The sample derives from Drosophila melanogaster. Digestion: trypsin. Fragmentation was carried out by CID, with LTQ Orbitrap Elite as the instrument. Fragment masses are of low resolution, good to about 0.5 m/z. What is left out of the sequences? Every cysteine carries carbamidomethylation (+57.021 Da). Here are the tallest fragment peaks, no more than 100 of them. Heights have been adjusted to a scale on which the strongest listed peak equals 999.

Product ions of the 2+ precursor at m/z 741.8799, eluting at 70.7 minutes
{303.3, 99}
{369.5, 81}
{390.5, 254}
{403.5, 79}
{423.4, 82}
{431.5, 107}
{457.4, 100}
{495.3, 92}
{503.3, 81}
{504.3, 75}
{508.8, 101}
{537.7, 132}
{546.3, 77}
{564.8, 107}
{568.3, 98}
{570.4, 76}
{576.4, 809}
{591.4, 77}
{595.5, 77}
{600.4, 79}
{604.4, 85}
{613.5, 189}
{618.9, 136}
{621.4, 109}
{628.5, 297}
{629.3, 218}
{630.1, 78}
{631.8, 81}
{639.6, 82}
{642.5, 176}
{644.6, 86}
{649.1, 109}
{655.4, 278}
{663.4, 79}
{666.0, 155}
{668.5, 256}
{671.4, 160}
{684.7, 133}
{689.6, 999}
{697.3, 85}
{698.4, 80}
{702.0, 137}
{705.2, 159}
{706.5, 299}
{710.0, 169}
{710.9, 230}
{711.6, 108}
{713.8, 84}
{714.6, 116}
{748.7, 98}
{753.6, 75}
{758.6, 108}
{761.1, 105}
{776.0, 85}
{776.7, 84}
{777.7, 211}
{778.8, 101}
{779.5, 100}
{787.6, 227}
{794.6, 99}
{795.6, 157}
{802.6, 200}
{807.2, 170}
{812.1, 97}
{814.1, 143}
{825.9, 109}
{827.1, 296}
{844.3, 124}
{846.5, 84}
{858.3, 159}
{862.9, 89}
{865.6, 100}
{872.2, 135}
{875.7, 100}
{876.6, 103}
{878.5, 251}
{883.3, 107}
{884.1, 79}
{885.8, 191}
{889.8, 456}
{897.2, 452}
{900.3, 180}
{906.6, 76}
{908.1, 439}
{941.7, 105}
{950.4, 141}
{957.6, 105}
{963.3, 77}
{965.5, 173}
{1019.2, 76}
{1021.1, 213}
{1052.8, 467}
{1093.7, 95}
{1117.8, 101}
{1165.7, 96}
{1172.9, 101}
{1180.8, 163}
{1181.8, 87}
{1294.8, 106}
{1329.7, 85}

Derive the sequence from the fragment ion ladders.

The uncharged mass of the precursor at m/z 741.8799 (2+) is 1481.745 Da.

Series: y; read from: C-terminus; start: water plus a proton (19.018):
y 303.3: +284.3 = a gap consistent with F + H, or H + M(+15.99), or K/Q + R
y 390.5: +87.2 = S
y 576.4: +185.9 = W
y 689.6: +113.2 = L/I
y 802.6: +113.0 = L/I
y 889.8: +87.2 = S
y 1052.8: +163.0 = Y
y 1165.7: +112.9 = L/I
y 1294.8: +129.1 = E
What is left from the last y ion to MH+: 188.0 = a gap consistent with G + M, or S + T

Here is the b series, read from the N-terminus and starting from a proton (1.007):
b 431.5: +430.5 = residues left unassigned
b 794.6: +363.1 = residues left unassigned
b 1093.7: +299.1 = a gap consistent with L/I + W
b 1180.8: +87.1 = S
Between the last b ion and the whole peptide (MH+ - H2O): 283.9 = a gap consistent with F + H, or H + M(+15.99), or K/Q + R

These singly charged ions give only part of the sequence: <188.0>ELYSLLWS<284.3>. L stands for leucine or isoleucine, which have the same mass.

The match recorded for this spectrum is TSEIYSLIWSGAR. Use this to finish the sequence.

TS weighs 188.080, for the gap of 188.0.
GAR weighs 284.160, for the gap of 284.3.
The whole peptide comes to 1481.751 Da, against 1481.745 measured.

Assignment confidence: 0.99
Interpreted peaks:
y3 303.3
y4 390.5
a4 403.5
b4 431.5
y5 576.4
b6-H2O 663.4
y6 689.6
b7 794.6
y7 802.6
y8 889.8
y9 1052.8
b9 1093.7
y10 1165.7
b10 1180.8
b10 isotope 1181.8
y11 1294.8